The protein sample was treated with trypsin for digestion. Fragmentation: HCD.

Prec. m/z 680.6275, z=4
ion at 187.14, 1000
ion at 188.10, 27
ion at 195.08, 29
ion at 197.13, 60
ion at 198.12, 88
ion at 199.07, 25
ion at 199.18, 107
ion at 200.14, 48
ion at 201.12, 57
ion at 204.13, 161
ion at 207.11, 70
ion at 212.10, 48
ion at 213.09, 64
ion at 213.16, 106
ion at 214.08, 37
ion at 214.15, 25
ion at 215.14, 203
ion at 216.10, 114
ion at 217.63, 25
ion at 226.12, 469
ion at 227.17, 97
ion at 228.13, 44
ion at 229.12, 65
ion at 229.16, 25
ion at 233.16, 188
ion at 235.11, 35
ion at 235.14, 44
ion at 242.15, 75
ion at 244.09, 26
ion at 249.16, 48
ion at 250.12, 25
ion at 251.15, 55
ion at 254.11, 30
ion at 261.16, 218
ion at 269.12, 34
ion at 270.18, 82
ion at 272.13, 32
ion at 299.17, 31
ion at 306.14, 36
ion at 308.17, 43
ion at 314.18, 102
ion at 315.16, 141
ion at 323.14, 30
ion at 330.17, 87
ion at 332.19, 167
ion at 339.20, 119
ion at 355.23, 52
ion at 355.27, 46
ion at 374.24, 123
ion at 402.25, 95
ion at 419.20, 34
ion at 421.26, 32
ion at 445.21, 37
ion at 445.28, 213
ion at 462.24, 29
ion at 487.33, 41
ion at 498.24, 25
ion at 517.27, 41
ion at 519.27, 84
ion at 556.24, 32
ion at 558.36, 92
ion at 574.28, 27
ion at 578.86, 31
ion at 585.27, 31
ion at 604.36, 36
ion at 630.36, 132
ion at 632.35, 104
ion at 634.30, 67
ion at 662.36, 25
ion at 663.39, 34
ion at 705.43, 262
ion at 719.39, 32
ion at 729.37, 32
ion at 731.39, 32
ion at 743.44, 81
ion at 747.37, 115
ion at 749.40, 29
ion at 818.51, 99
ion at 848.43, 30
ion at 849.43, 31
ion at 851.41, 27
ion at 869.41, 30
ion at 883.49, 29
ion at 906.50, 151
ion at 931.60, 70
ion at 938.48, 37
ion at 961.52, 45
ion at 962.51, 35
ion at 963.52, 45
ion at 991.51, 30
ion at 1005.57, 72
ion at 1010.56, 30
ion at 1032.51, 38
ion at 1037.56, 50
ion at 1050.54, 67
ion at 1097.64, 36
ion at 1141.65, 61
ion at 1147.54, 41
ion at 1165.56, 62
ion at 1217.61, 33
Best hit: TIDPNGLHLPSFSPSPQLIFIIQGK
Estimated confidence: 0.99
Competing matches: -
Mass error: +2.4 ppm; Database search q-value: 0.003; Neutral mass: 2718.481 Da
Peak identities: y2 = 204.13, y3 = 332.19, y4 = 445.28, y5 = 558.36, y6 = 705.43, y7 = 818.51, y8 = 931.60, y10^2 = 578.86, b2 = 215.14, b3 = 330.17, b8 = 848.43, b9 = 961.52, y3-H2O = 314.18, y3-NH3 = 315.16, b2-H2O = 197.13, a2 = 187.14, SPS-H2O internal = 254.11, PNG internal = 269.12, SPS internal = 272.13, IQG internal = 299.17, GLH internal = 308.17, PQL internal = 339.20, QLI internal = 355.23, LIF internal = 374.24, PSFS internal = 419.20, GLHL internal = 421.26, LIFI internal = 487.33, PNGLH internal = 519.27, PNGLHL internal = 632.35, b8 13C = 849.43
Probable co-eluting peptide: VLGLPDTGGQVVYILDQVR (3+, m/z 681.38): b2 = 213.16, b3 = 270.18, y3 = 402.25, y4 = 517.27, y5 = 630.36, y6 = 743.44, y7 = 906.50, y8 = 1005.57, b11 = 1037.56